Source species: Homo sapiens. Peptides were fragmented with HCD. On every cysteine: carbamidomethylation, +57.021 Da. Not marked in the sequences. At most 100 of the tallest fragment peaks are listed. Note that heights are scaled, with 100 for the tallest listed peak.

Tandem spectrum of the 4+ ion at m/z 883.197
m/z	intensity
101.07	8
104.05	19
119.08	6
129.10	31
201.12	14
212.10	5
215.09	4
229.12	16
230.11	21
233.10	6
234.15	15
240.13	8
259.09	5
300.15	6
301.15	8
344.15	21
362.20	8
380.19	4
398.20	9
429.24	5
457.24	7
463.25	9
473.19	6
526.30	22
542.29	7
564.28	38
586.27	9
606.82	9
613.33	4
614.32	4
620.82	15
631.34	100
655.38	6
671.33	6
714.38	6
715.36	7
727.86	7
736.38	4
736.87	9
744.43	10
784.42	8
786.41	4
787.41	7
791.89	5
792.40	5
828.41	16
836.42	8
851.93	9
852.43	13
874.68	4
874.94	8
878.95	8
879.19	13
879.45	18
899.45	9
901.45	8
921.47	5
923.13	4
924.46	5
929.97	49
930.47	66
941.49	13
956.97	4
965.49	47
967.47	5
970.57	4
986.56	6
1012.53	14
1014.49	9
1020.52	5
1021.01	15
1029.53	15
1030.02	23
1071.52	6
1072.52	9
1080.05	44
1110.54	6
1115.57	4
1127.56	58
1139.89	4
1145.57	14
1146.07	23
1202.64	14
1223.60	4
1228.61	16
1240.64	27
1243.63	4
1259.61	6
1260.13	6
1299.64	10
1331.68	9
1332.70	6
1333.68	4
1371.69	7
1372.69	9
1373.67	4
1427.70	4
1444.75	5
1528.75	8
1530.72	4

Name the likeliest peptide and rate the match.
IDDLEKNIADLMTQAGVEELESENKIPATQKS (very strong)

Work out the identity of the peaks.
y6 = 631.34; y17^2+ isotope = 930.47; b10 = 1127.56; y17^2+ = 929.97; y18^2+ = 965.49; y20^2+ = 1080.05; b10^2+ = 564.28; b11 = 1240.64; y19^2+ isotope = 1030.02; y21^2+ isotope = 1146.07; internal PATQK = 526.30; internal TQ = 230.11; b3 = 344.15; imm(M) = 104.05; precursor-NH3^4+ 2nd isotope = 879.45; b7 = 828.41; b2 = 229.12; b11^2+ = 620.82; y19^2+ = 1029.53; y2 = 234.15; y19-NH3^2+ = 1021.01; y11 = 1202.64; a2 = 201.12; b9 = 1012.53; y21^2+ = 1145.57; y15^2+ isotope = 852.43; precursor-NH3^4+ isotope = 879.19; b8 = 941.49; y7 = 744.43; y4 = 463.25; b13^2+ = 736.87; y12 = 1331.68; b12 isotope = 1372.69; y15^2+ = 851.93; b5 = 586.27; internal PATQ = 398.20; precursor-NH3^4+ = 878.95; b15^2+ = 836.42; y16^2+ = 901.45; y3 = 362.20; internal TQA = 301.15; y28-NH3^2+ = 1528.75; imm(Q) = 101.07; b12 = 1371.69; b4 = 457.24; b13-H2O^2+ = 727.86; y14^2+ = 787.41; b6 = 714.38; y9 = 986.56; b10-NH3 = 1110.54; internal MT = 233.10; internal DDLE = 473.19; internal IAD = 300.15; y23^2+ = 1259.61; y20-NH3^2+ = 1071.52; y19-H2O^2+ = 1020.52; y17-NH3^2+ = 921.47; internal TQ-H2O = 212.10; internal EE = 259.09; b14-NH3^2+ = 792.40; y13 = 1444.75; b8-NH3 = 924.46; b14-H2O^2+ = 791.89; b11-NH3 = 1223.60; y18-NH3^2+ = 956.97; y6-NH3 = 614.32; y6-H2O = 613.33; internal MT-H2O = 215.09

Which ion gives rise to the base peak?
mz=631.34; ion=y6; description=the last 6 residues (PATQKS), charge 1+

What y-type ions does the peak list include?
y2, y3, y4, y6, y7, y9, y11, y12, y13, y14, y15, y16, y17, y18, y19, y20, y21 and y23.

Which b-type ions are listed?
b2, b3, b4, b5, b6, b7, b8, b9, b10, b11, b12, b13 and b15.

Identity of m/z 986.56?
The signal at m/z 986.56 corresponds to y9, namely the last 9 residues (NKIPATQKS), charge 1+.